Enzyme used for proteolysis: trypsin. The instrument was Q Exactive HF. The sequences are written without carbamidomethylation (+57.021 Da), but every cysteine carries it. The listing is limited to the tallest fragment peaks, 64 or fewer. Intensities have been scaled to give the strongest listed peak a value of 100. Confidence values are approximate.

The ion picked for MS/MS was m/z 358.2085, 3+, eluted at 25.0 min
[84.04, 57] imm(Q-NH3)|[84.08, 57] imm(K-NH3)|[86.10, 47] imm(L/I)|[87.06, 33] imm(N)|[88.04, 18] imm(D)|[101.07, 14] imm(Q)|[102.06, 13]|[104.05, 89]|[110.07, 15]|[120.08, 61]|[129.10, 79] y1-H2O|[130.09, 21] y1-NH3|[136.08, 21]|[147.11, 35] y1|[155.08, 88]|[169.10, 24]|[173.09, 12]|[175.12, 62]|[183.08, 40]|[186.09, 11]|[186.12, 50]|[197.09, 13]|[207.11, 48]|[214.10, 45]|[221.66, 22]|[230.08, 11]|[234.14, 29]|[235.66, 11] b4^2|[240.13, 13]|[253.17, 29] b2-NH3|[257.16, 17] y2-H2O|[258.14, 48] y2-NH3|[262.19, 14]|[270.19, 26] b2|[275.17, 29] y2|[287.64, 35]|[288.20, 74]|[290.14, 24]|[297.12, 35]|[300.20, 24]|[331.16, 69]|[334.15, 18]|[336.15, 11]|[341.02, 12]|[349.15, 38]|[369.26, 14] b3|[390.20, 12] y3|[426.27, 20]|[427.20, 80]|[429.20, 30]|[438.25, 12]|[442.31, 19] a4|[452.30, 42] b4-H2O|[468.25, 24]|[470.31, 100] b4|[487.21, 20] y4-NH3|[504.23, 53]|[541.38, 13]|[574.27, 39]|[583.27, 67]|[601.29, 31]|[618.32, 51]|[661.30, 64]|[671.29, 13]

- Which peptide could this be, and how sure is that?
  LRVTVNDQK
Confidence: very strong, 99%

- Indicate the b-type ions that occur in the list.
  b2, b3 and b4.

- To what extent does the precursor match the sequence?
  Against the calculated m/z of 358.2085, the error is 0.0 ppm.